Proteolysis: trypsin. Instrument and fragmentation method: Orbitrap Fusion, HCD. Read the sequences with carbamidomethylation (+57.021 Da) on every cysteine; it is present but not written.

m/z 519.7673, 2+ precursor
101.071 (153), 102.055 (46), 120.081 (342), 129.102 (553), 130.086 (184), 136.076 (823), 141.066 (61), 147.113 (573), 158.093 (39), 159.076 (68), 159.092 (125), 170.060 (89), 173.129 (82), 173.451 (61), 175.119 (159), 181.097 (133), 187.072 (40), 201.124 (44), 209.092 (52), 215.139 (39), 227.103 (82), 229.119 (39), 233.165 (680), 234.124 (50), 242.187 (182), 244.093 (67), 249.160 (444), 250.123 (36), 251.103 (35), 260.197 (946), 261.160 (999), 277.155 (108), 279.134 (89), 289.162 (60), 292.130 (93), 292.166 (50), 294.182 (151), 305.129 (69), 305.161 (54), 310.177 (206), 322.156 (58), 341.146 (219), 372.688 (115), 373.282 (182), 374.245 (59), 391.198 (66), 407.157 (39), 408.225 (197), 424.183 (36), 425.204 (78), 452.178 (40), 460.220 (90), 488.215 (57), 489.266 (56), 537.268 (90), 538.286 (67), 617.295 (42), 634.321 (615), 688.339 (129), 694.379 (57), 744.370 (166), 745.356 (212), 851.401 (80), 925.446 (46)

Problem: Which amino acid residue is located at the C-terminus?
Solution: Lysine [K].

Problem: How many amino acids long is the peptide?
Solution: Residue count: 8.

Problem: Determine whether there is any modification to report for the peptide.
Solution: No.

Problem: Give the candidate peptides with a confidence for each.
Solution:
- IYQPENFK - high, 99%

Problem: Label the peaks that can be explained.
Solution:
101.07 → Imm-Q
102.06 → Imm-E
120.08 → Imm-F
129.10 → y1-H2O
130.09 → y1-NH3
136.08 → Imm-Y
147.11 → y1
249.16 → a2
277.16 → b2
294.18 → y2
341.15 → internal PEN
372.69 → y6-H2O^2+
391.20 → y3-NH3
408.23 → y3
488.22 → internal PENF
537.27 → y4
617.30 → y5-NH3
634.32 → y5
744.37 → y6-H2O
745.36 → b6
925.45 → y7

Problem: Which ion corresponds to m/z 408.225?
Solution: Peak m/z 408.225 -> y3: the last 3 residues (NFK), charge 1+.

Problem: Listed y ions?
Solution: y1, y2, y3, y4, y5 and y7.